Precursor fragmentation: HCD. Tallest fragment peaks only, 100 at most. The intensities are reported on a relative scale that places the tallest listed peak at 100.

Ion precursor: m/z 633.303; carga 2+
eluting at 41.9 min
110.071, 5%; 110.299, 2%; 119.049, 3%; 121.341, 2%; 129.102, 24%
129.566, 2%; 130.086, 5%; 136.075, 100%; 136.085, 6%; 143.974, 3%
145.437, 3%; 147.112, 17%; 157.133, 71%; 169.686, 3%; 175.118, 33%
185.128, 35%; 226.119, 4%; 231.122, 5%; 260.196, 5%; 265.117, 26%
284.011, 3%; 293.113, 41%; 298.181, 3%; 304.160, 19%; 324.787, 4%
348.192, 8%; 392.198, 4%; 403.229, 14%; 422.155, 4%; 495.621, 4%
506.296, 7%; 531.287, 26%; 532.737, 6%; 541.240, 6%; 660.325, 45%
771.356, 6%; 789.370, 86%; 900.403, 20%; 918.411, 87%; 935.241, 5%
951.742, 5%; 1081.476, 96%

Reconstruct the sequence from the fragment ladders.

The precursor ion at m/z 633.303 carries charge 2+, so its neutral mass is 1264.591 Da.

y ions in order from the C-terminus, measured from water plus a proton (19.018):
y1 175.118: +156.100 = R
y2 304.160: +129.042 = E
y3 403.229: +99.069 = V
y4 531.287: +128.058 = Q
y5 660.325: +129.038 = E
y6 789.370: +129.045 = E
y7 918.411: +129.041 = E
y8 1081.476: +163.065 = Y
Going from the last y ion to the whole peptide (MH+): 184.12 = maybe A + L/I; order not shown

Take a proton (1.007) as the start and read the b series from the N-terminus:
b2 185.128: +184.121 = maybe A + L/I; order not shown
b3 348.192: +163.064 = Y

That gives (184.121 Da)YEEEQVER; these steps do not settle the rest.

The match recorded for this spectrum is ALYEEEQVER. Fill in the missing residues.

184.121 Da is AL, whose residues add up to 184.121.
Its calculated mass is 1264.594 Da, and the precursor gives 1264.591.

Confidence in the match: 0.99
Marked peaks:
136.075 → imm. Y
157.133 → a2
175.118 → y1
185.128 → b2
265.117 → int. YE-CO
293.113 → int. YE
304.160 → y2
348.192 → b3
403.229 → y3
422.155 → int. YEE
531.287 → y4
541.240 → y8++
660.325 → y5
771.356 → y6-H2O
789.370 → y6
900.403 → y7-H2O
918.411 → y7
1081.476 → y8